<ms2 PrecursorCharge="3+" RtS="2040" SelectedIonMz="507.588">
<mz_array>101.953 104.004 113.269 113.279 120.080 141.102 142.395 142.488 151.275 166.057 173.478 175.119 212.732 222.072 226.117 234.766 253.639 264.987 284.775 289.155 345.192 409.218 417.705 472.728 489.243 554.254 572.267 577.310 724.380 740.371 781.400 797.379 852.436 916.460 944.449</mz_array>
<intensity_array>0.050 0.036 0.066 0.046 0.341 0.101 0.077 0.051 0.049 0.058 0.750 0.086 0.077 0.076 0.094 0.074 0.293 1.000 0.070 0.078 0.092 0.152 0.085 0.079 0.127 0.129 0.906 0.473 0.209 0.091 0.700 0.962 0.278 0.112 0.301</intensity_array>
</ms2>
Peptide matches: {"KDGEAAPAGFAPSFR": 0.99}
Modified residues: none | Molecular formula: C68H101N19O21 | Matched intensity: 64% | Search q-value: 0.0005
Peak identities:
- 175.119: y1
- 409.218: y3
- 253.639: y4++
- 577.310: y5
- 289.155: y5++
- 724.380: y6
- 781.400: y7
- 852.436: y8
- 572.267: b6
- 797.379: b9
- 944.449: b10
- 472.728: b10++
- 489.243: y4-NH3
- 226.117: b2-H2O
- 554.254: b6-H2O
- 120.080: F immonium

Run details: The sample was obtained from Schizosaccharomyces japonicus. Recorded for this sample: material: vegetative cells; genotype: parental strain (untagged); treatment: no bait (parental control); extract: streptavidin enrichment of biotinylated proteins. Proteolytic enzyme: trypsin. Instrument: Orbitrap Fusion (fragmentation by HCD).